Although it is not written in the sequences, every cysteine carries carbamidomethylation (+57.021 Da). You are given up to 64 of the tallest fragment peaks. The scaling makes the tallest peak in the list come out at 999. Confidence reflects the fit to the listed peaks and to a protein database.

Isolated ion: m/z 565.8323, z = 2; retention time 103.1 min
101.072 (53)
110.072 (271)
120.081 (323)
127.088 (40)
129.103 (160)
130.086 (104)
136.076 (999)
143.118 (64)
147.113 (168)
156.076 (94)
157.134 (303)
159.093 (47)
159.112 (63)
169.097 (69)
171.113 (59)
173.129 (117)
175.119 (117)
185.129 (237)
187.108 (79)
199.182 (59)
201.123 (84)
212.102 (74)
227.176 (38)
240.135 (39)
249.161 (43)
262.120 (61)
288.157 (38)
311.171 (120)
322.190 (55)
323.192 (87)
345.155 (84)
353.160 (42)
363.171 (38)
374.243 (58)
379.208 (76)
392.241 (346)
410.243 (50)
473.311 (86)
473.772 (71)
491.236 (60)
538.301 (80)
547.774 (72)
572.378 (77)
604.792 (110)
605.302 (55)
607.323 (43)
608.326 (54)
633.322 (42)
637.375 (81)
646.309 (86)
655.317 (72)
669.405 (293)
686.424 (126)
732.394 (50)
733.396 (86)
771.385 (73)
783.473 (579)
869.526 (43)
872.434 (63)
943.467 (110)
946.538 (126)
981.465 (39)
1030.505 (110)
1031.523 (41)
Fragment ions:
| m/z | ion |
|---|---|
| 101.072 | immonium Q |
| 129.103 | y1-H2O |
| 130.086 | y1-NH3 |
| 136.076 | immonium Y |
| 147.113 | y1 |
| 157.134 | a2 |
| 185.129 | b2 |
| 212.102 | PN internal |
| 311.171 | PNV internal |
| 374.243 | y3 |
| 392.241 | y7(2+) |
| 410.243 | PNVV internal |
| 473.311 | y4 |
| 473.772 | y8(2+) |
| 538.301 | PNVVQ internal |
| 572.378 | y5 |
| 686.424 | y6 |
| 783.473 | y7 |
| 946.538 | y8 |
Possible sequences:
1. ALYPNVVQVK, 99%
Calculated mass: 1129.6495 Da
Backbone bonds with an ion: 7 of 9
Observed mass: 1129.650 Da
Specificity: one end was not made by the enzyme

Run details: Sample details: organism: Gallus gallus; fraction: high-pH fraction 7. The proteins had been digested by trypsin. Fragmentation: HCD; instrument: Q Exactive.